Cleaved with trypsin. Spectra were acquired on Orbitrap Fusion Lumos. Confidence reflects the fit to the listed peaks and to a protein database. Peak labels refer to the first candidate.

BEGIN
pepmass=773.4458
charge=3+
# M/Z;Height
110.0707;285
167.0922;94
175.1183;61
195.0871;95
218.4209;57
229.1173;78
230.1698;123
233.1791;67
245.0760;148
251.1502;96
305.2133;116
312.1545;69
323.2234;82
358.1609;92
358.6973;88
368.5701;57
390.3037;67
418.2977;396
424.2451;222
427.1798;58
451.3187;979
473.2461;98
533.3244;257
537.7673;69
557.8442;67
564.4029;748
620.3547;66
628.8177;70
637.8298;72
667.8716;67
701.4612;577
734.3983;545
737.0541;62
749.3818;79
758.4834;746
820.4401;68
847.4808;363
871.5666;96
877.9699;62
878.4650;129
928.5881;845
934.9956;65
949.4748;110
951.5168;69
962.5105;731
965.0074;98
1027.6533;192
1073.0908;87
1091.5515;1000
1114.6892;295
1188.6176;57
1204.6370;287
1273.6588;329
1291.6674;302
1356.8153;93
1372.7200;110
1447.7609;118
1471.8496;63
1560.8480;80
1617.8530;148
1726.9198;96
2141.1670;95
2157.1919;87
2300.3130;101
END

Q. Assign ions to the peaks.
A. y1 +K(tmtpro) (451.3187), y2 +L (564.4029), y3 +H (701.4612), y4 +G (758.4834), y5 +L (871.5666), y6 +G (928.5881), y7 +V (1027.6533), y8 +S (1114.6892), y8(2+) (557.8442), y10 +EL (1356.8153), y11 +D (1471.8496), b1 +(tmtpro)-I (418.2977), b2 +D (533.3244), b3 +S (620.3547), b4 +N (734.3983), b5 +L (847.4808), b6 +D (962.5105), b7 +E (1091.5515), b8 +L (1204.6370), b9 +S (1291.6674), b11 +VG (1447.7609), b12 +L (1560.8480), b13 +G (1617.8530), b14(2+) +H (877.9699), b9-H2O (1273.6588), b10-H2O (1372.7200), a1 (390.3037), internal-GH-CO (167.0922), internal-GH (195.0871), internal-LD (229.1173), internal-DE (245.0760), internal-HL (251.1502), internal-LDE (358.1609), imm H (110.0707), tag ion (305.2133), b14(2+) 13C (878.4650)

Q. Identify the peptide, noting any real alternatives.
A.
#1 (tmtpro)-IDSNLDELSVGLGHLK(tmtpro) - 99%

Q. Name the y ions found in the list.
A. y1, y2, y3, y4, y5, y6, y7, y8, y10 and y11.